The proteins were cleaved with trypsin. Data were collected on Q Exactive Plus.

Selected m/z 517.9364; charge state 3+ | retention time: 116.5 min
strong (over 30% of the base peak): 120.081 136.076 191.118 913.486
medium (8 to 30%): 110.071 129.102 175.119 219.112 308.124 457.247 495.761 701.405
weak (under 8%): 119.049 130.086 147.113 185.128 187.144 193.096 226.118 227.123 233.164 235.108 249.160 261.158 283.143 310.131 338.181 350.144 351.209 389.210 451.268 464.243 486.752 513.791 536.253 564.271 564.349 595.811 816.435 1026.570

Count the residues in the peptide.
13 residues in total.

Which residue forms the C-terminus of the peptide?
It is arginine (R).

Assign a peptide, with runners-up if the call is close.
AFSGYLPDHILYR, firm

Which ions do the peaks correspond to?
120.081: imm F; 136.076: imm Y; 913.486: y7; 191.118: a2; 308.124: internal-SGY; 701.405: y5; 457.247: y7 2+; 110.071: imm H; 175.119: y1; 219.112: b2; 564.349: y4; 351.209: y5 2+; 816.435: y6; 451.268: y3; 1026.570: y8; 338.181: y2; 235.108: internal-FS; 350.144: internal-PDH; 513.791: y8 2+

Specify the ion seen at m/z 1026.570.
Peak m/z 1026.570 -> y8: the last 8 residues (LPDHILYR), charge 1+.

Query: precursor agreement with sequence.
The theoretical m/z is 517.9367, which gives an error of -0.5 ppm.

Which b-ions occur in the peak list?
b2.